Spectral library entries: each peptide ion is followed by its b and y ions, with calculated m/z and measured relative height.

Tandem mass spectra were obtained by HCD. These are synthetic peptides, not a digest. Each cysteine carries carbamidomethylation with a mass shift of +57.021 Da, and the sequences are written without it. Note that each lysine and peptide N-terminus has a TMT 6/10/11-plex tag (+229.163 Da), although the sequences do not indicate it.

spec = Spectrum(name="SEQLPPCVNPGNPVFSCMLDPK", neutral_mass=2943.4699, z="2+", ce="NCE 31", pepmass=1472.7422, mz=[376.276, 446.245, 473.328, 574.303, 588.355, 687.387, 701.440, 784.440, 832.480, 992.511, 1041.524, 1079.543, 1129.552, 1140.592, 1226.611, 1254.635, 1408.709, 1422.732, 1522.752, 1690.849], rel=[40, 50, 999, 200, 60, 529, 30, 60, 30, 40, 70, 50, 340, 130, 80, 260, 120, 140, 130, 120], ion=["y1+", "b2+", "y2+", "b3+", "y3+", "b4+", "y4+", "b5+", "y5+", "y6+", "b7+", "y7+", "y18++", "b8+", "y8+", "b9+", "b11+", "y10+", "b12+", "y13+"])

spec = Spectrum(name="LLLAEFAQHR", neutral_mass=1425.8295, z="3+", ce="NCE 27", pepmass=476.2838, mz=[156.593, 175.119, 220.622, 256.140, 312.178, 329.675, 343.254, 394.196, 429.714, 440.236, 456.338, 486.257, 511.274, 569.422, 626.866, 640.460, 658.342, 769.502, 787.385, 858.422, 916.570, 987.608, 1115.666], rel=[30, 160, 40, 160, 230, 579, 100, 150, 170, 500, 639, 20, 889, 949, 30, 829, 809, 999, 350, 170, 110, 50, 30], ion=["y2++", "y1+", "y3++", "y4++", "y2+", "y5++", "b1+", "y6++", "y7++", "y3+", "b2+", "y8++", "y4+", "b3+", "b9++", "b4+", "y5+", "b5+", "y6+", "y7+", "b6+", "b7+", "b8+"])

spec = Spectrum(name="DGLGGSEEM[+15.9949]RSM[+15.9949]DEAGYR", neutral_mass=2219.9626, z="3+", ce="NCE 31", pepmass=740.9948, mz=[175.119, 338.182, 345.197, 395.204, 402.219, 466.241, 515.303, 550.743, 572.324, 595.283, 624.261, 629.346, 639.303, 682.819, 688.782, 710.310, 716.378, 756.337, 813.850, 845.420, 853.841, 857.346, 878.372, 913.890, 938.894, 942.401, 944.378, 974.463, 1023.933, 1121.498], rel=[420, 30, 619, 80, 50, 569, 130, 80, 60, 999, 509, 100, 110, 40, 200, 190, 150, 60, 659, 410, 60, 70, 390, 110, 350, 200, 140, 709, 210, 30], ion=["y1+", "y2+", "b1+", "y3+", "b2+", "y4+", "b3+", "y9++", "b4+", "y5+", "y10++", "b5+", "b10++", "b11++", "y11++", "y6+", "b6+", "b12++", "b13++", "b7+", "y15++", "y7+", "b14++", "b15++", "y17++", "b16++", "y8+", "b8+", "b17++", "b9+"])

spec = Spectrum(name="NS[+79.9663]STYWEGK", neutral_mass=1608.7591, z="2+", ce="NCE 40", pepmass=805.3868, mz=[344.213, 376.276, 433.297, 511.211, 562.340, 748.419, 911.482, 1012.530, 1099.562], rel=[649, 480, 999, 30, 500, 380, 190, 80, 120], ion=["b1+", "y1+", "y2+", "b2+", "y3+", "y4+", "y5+", "y6+", "y7+"])

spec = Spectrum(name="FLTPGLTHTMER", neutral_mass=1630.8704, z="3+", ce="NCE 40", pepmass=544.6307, mz=[175.119, 304.162, 337.158, 377.239, 387.682, 435.202, 472.735, 490.323, 521.261, 536.250, 591.370, 599.345, 673.309, 688.423, 745.445, 774.356, 858.529, 887.440, 944.462, 959.576, 1041.515, 1142.562], rel=[340, 60, 310, 500, 110, 210, 20, 699, 90, 829, 999, 30, 539, 20, 799, 400, 180, 60, 110, 100, 150, 20], ion=["y1+", "y2+", "y5++", "b1+", "y6++", "y3+", "y8++", "b2+", "y9++", "y4+", "b3+", "b9++", "y5+", "b4+", "b5+", "y6+", "b6+", "y7+", "y8+", "b7+", "y9+", "y10+"])

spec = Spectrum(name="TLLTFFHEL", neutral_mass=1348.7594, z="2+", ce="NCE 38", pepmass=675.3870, mz=[132.102, 261.145, 331.218, 398.203, 444.302, 545.318, 557.386, 609.840, 658.434, 793.388, 805.502, 952.570], rel=[20, 20, 130, 390, 240, 170, 370, 170, 799, 10, 999, 809], ion=["y1+", "y2+", "b1+", "y3+", "b2+", "b7++", "b3+", "b8++", "b4+", "y6+", "b5+", "b6+"])

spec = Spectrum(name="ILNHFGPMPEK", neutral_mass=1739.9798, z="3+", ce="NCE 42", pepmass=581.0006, mz=[301.689, 343.254, 354.224, 376.276, 427.758, 444.247, 456.269, 456.338, 504.795, 505.318, 570.381, 602.371, 707.440, 733.412, 830.464, 854.509, 887.486, 911.530], rel=[110, 210, 280, 350, 40, 10, 130, 250, 30, 140, 999, 719, 160, 70, 40, 10, 70, 20], ion=["y3++", "b1+", "b4++", "y1+", "b5++", "y6++", "b6++", "b2+", "b7++", "y2+", "b3+", "y3+", "b4+", "y4+", "y5+", "b5+", "y6+", "b6+"])

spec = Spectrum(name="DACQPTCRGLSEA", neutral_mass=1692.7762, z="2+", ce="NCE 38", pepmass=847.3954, mz=[219.098, 306.130, 345.197, 416.234, 576.265, 609.781, 632.336, 638.292, 694.834, 704.323, 738.350, 792.367, 801.376, 802.872, 893.415, 902.424, 990.467, 1062.455, 1118.526, 1278.557, 1349.594], rel=[20, 40, 999, 330, 569, 180, 90, 60, 60, 809, 50, 70, 40, 100, 40, 150, 360, 50, 60, 160, 340], ion=["y2+", "y3+", "b1+", "b2+", "b3+", "b8++", "y6+", "b9++", "b10++", "b4+", "b11++", "y7+", "b5+", "b12++", "y8+", "b6+", "y9+", "b7+", "y10+", "y11+", "y12+"])

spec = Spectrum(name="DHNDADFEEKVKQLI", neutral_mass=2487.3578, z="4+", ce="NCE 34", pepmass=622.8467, mz=[132.102, 241.632, 245.186, 298.653, 345.197, 356.167, 391.685, 449.199, 482.256, 522.733, 553.939, 587.254, 593.918, 596.299, 658.439, 706.047, 711.326, 722.961, 730.502, 748.734, 782.363, 786.428, 796.495, 829.571, 830.404, 854.008, 889.527, 897.390, 947.040, 1004.062], rel=[20, 100, 20, 250, 100, 999, 190, 480, 240, 30, 30, 30, 90, 20, 140, 60, 40, 200, 70, 20, 10, 10, 190, 20, 10, 220, 90, 50, 50, 10], ion=["y1+", "b2++", "y2+", "b3++", "b1+", "b4++", "b5++", "b6++", "b2+", "b7++", "b10+++", "b8++", "y6++", "b3+", "y7++", "b12+++", "b4+", "y8++", "y4+", "b13+++", "b5+", "b14+++", "y9++", "y5+", "b10++", "y10++", "y11++", "b6+", "y12++", "y13++"])

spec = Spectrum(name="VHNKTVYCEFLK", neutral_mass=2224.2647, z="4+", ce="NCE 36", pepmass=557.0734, mz=[233.652, 245.184, 290.674, 313.204, 329.239, 346.887, 376.276, 379.910, 434.264, 466.298, 469.303, 487.608, 489.360, 519.827, 530.622, 569.361, 636.428, 650.893, 730.908, 765.471, 795.429, 868.963, 925.501, 1088.565], rel=[60, 30, 90, 150, 110, 310, 999, 150, 80, 80, 160, 50, 779, 300, 70, 519, 430, 350, 170, 150, 390, 50, 90, 60], ion=["b2++", "y2++", "b3++", "b4+++", "b1+", "b5+++", "y1+", "b6+++", "b7+++", "b2+", "b4++", "b8+++", "y2+", "b5++", "b9+++", "b6++", "y3+", "b7++", "b8++", "y4+", "b9++", "b10++", "y5+", "y6+"])

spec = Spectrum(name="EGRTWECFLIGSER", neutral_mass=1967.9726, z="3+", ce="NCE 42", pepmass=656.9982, mz=[175.119, 286.671, 304.162, 337.195, 337.695, 359.213, 391.194, 416.234, 430.235, 448.215, 494.756, 561.299, 572.335, 574.771, 648.306, 648.806, 674.383, 704.848, 761.390, 789.900, 805.891, 821.452, 833.416, 897.938, 981.482, 988.505, 1110.525, 1148.536, 1295.604, 1296.604, 1397.652, 1408.688], rel=[999, 100, 70, 40, 10, 110, 70, 140, 30, 490, 240, 470, 20, 450, 470, 270, 270, 290, 60, 40, 110, 200, 20, 40, 180, 30, 120, 20, 30, 40, 20, 20], ion=["y1+", "b3++", "y2+", "b4++", "y6++", "b1+", "y3+", "b2+", "b5++", "y4+", "b6++", "y5+", "b3+", "b7++", "b8++", "y10++", "y6+", "b9++", "b10++", "b11++", "y13++", "y7+", "b12++", "b13++", "y8+", "b6+", "y9+", "b7+", "b8+", "y10+", "y11+", "b9+"])

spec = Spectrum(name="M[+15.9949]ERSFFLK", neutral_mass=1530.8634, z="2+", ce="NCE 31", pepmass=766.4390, mz=[376.276, 377.206, 489.360, 506.248, 513.819, 578.340, 636.428, 662.349, 783.497, 870.529, 896.450, 1026.630, 1043.518, 1155.672, 1156.602], rel=[999, 80, 230, 100, 879, 390, 150, 160, 380, 460, 70, 190, 90, 100, 290], ion=["y1+", "b1+", "y2+", "b2+", "y6++", "y7++", "y3+", "b3+", "y4+", "y5+", "b5+", "y6+", "b6+", "y7+", "b7+"])

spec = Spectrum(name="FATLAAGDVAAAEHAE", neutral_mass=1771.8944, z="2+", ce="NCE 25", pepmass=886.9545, mz=[356.156, 377.239, 448.276, 485.199, 549.323, 556.236, 627.273, 662.407, 698.310, 733.445, 777.909, 797.379, 804.482, 813.428, 861.503, 912.406, 969.427, 976.530, 1040.464, 1075.599, 1111.501, 1146.636, 1217.673, 1224.585, 1288.710, 1325.633, 1396.670, 1417.752], rel=[809, 120, 100, 230, 100, 200, 160, 160, 110, 190, 999, 170, 150, 949, 40, 10, 60, 260, 50, 120, 50, 130, 110, 20, 100, 20, 20, 180], ion=["y3+", "b1+", "b2+", "y4+", "b3+", "y5+", "y6+", "b4+", "y7+", "b5+", "b14++", "y8+", "b6+", "b15++", "b7+", "y9+", "y10+", "b8+", "y11+", "b9+", "y12+", "b10+", "b11+", "y13+", "b12+", "y14+", "y15+", "b13+"])

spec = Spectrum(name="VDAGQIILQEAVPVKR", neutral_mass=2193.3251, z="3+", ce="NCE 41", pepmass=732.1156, mz=[175.119, 329.239, 364.753, 414.287, 444.266, 449.805, 514.327, 532.377, 572.324, 578.356, 631.445, 634.898, 691.440, 700.383, 728.498, 813.467, 827.566, 840.522, 876.041, 898.604, 926.551, 933.554, 1010.614, 1027.646, 1039.635, 1155.705, 1167.693, 1268.789, 1296.736, 1381.873], rel=[180, 120, 140, 40, 330, 100, 30, 30, 180, 40, 10, 50, 30, 999, 380, 579, 80, 20, 30, 160, 230, 10, 50, 110, 70, 110, 20, 110, 20, 50], ion=["y1+", "b1+", "y4++", "y5++", "b2+", "y6++", "y7++", "y2+", "b4+", "y8++", "y3+", "y9++", "y10++", "b5+", "y4+", "b6+", "y5+", "y13++", "y14++", "y6+", "b7+", "y15++", "b15++", "y7+", "b8+", "y8+", "b9+", "y9+", "b10+", "y10+"])